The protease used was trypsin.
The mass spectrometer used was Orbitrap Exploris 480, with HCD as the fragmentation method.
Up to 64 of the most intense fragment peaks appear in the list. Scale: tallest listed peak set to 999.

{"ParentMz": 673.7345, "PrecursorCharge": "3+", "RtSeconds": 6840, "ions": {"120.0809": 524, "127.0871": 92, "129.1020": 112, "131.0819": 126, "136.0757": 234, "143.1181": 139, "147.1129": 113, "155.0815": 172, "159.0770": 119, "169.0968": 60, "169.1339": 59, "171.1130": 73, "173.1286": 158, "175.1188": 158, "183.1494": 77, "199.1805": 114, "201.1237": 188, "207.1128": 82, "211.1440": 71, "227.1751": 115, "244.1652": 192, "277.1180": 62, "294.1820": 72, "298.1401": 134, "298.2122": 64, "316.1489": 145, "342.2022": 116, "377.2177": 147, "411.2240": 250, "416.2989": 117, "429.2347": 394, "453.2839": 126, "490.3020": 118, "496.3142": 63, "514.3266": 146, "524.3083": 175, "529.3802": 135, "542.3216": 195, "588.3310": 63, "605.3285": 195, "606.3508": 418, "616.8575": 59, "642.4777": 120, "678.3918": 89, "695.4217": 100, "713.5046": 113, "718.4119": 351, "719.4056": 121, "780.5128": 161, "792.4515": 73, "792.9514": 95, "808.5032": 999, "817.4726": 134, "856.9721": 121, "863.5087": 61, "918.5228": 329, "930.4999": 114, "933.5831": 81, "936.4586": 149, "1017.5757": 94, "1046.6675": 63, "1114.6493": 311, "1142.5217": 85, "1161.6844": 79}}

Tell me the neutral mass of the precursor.
2018.182 Da, which is the difference m/z − 1.00728 multiplied by 3.

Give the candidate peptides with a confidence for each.
SLIRPGALPPVTVLDITTR
How sure: 0.99

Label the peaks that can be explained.
173.1286 (a2) | 175.1188 (y1) | 201.1237 (b2) | 294.1820 (int PPV) | 342.2022 (int LDI) | 377.2177 (y3) | 429.2347 (int TVLD) | 453.2839 (b9(2+)) | 490.3020 (y4) | 605.3285 (y5) | 606.3508 (y11(2+)) | 678.3918 (b7-NH3) | 695.4217 (b7) | 718.4119 (y6) | 780.5128 (a8) | 808.5032 (b8) | 817.4726 (y7) | 863.5087 (b17-H2O(2+)) | 918.5228 (y8) | 1017.5757 (y9) | 1114.6493 (y10)
Probable second peptide in the scan: ASFEDLGHDLGYALLLKR/3 at m/z 673.36, with 159.0770 (b2) | 416.2989 (y3) | 529.3802 (y4) | 713.5046 (y6) | 1046.6675 (y9)